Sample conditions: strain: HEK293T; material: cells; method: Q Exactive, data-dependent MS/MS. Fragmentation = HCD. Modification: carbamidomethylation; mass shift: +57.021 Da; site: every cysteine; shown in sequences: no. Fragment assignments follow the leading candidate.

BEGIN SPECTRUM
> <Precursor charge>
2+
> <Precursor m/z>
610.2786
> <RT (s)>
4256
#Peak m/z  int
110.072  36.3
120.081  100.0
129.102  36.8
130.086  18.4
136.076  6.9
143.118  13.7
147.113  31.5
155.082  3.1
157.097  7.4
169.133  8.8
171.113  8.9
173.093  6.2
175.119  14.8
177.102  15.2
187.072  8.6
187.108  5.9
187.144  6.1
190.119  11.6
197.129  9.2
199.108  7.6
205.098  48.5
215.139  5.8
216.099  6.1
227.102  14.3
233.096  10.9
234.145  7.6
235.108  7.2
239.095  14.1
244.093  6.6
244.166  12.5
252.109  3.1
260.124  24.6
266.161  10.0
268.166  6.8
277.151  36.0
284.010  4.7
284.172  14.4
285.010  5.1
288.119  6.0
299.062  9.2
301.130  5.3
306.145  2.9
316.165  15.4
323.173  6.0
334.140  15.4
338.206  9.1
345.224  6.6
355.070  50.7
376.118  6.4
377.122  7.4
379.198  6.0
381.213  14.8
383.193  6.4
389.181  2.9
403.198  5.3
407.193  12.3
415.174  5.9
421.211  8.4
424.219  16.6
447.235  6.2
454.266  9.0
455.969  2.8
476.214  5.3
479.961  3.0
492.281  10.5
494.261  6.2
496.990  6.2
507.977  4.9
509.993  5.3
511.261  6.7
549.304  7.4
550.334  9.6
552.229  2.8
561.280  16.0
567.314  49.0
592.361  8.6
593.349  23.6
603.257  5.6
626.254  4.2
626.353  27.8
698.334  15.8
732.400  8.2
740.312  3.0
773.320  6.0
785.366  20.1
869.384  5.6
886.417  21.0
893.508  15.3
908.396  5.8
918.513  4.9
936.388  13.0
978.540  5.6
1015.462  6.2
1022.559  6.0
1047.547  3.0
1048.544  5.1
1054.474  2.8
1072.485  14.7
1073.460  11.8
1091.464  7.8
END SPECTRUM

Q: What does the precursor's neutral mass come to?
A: 1218.543 Da [(m/z − 1.00728) × 2].

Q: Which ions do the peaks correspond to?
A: imm. F 120.081, b2 205.098, y1-H2O 129.102, imm. H 110.072, y1 147.113, y7 886.417, y6 785.366, y1-NH3 130.086, y4 561.280, y5 698.334, b3 334.140, a2 177.102, y9 1072.485, y2 284.172, b8 936.388, y2-H2O 266.161, imm. Y 136.076, y3 447.235, y8 1015.462, b7 773.320, int GET 288.119, int HNY 415.174, a8 908.396, y7-NH3 869.384, a3 306.145, y9-H2O 1054.474, int HNYH 552.229

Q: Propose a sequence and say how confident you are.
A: FGETSHNYHK
Conf.: high
Alternative assignments: n/a

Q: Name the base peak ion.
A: The identity of the m/z 120.081 peak is imm. F: the immonium ion of phenylalanine.